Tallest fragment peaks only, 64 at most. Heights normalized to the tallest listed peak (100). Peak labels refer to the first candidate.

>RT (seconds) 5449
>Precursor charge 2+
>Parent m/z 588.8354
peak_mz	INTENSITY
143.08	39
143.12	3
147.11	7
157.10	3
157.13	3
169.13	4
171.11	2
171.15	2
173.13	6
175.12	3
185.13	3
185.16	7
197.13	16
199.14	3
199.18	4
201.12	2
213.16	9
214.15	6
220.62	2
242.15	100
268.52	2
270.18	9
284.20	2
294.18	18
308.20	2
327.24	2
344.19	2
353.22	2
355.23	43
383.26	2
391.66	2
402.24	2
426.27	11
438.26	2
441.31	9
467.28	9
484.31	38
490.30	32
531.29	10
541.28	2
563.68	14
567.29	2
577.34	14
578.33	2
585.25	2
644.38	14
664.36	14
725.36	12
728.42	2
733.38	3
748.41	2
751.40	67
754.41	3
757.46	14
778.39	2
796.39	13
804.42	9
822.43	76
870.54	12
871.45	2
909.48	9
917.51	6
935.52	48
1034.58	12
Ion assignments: 147.11 [y1], 294.18 [y2], 490.30 [y4], 577.34 [y5], 664.36 [y6], 751.40 [y7], 822.43 [y8], 935.52 [y9], 143.08 [b1], 242.15 [b2], 355.23 [b3], 426.27 [b4], 733.38 [y7-H2O], 804.42 [y8-H2O], 917.51 [y9-H2O], 214.15 [a2], 327.24 [a3], 157.13 [internal LA-CO], 169.13 [internal PV-CO], 185.13 [internal LA], 185.16 [internal VL-CO], 197.13 [internal PV], 213.16 [internal VL], 284.20 [internal VLA], 344.19 [internal PVF]
Proposed sequence: (+43.01)-VVLASSSPVFK (confident)
PTMs: carbamylation on the N-terminus; Chemical formula: C54H89N13O16; Monoisotopic mass: 1175.6550 Da; Backbone bonds with an ion: 9 of 10; Protein's organism: Homo sapiens; Observed mass: 1175.656 Da; Residues the ladder does not order: P8-V9

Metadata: The sample material stems from Homo sapiens. Digestion was done with trypsin. The peptide ions were fragmented by HCD.